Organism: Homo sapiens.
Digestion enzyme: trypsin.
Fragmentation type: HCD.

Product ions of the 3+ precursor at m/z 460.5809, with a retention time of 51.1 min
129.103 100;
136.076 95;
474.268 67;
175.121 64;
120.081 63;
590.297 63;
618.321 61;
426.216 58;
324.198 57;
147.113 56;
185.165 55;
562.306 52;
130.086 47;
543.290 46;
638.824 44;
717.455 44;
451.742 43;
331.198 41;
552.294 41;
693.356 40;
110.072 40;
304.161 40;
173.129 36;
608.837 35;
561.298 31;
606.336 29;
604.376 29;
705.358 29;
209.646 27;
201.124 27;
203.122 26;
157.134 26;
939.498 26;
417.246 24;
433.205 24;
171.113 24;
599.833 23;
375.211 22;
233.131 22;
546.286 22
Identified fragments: 175.12 y1 +R | 304.16 y2 +E | 417.25 y3 +L | 474.27 y4 +G | 561.30 y5 +S | 618.32 y6 +G | 705.36 y7 +S | 552.29 y10++ +REL | 608.84 y11++ +L | 562.31 b4 | 543.29 y5-H2O | 599.83 y11-H2O++ | 136.08 imm Y
Best hit: YLRELSGSGLER [99%]
Modified residues: none
Formula: C59H98N18O20
Precursor error: +0.3 ppm
Intensity explained: 36%
Bonds covered: 10 of 11
Protein: Conserved oligomeric Golgi complex subunit 8 (COG8, Q96MW5)
Protein positions: 49-60
Organism: Homo sapiens
Order not shown by the fragments: R3-E4